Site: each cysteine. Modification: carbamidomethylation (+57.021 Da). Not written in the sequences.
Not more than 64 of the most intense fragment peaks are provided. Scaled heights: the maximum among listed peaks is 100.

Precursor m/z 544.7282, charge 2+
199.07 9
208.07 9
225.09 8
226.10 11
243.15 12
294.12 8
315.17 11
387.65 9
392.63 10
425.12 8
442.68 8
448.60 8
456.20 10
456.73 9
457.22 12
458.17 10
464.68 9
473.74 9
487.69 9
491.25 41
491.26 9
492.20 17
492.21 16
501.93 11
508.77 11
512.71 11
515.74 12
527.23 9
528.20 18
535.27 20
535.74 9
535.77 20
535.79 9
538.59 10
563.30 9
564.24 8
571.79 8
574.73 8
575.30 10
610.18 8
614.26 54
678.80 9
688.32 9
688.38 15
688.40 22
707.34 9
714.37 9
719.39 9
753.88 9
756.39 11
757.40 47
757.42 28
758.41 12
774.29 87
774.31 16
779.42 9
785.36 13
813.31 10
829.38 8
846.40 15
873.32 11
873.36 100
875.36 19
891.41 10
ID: SQVCSYCGK
Assignment confidence: confident
Not ruled out: none in contention
PTMs: only the fixed ones | Molecular formula: C43H69N13O16S2 | Calculated monoisotopic mass: 1087.4427 Da | Error: -0.8 ppm | Matched intensity: 30% | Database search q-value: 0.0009 | From protein: Zinc-ribbon domain-containing protein (NEF87_001693, A0ABY6HQ00) | Position in protein: 498-506 | Taxon: Candidatus Lokiarchaeum | Neutral mass: 1087.442 Da
Peaks accounted for: 315.17 is b3+; 387.65 is y6++; 458.17 is b4-NH3+; 492.20 is y8-H2O++; 527.23 is y4+; 614.26 is y5+; 774.29 is y6+; 873.36 is y7+

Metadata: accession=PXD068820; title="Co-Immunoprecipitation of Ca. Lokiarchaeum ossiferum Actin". The origin of the sample is Candidatus Lokiarchaeum ossiferum. The sample: material: formaldehyde-crosslinked cell lysate; treatment: IgG beads (control); extract: immunoprecipitation, on-bead digest. Protease used: trypsin. For these measurements the instrument was timsTOF HT.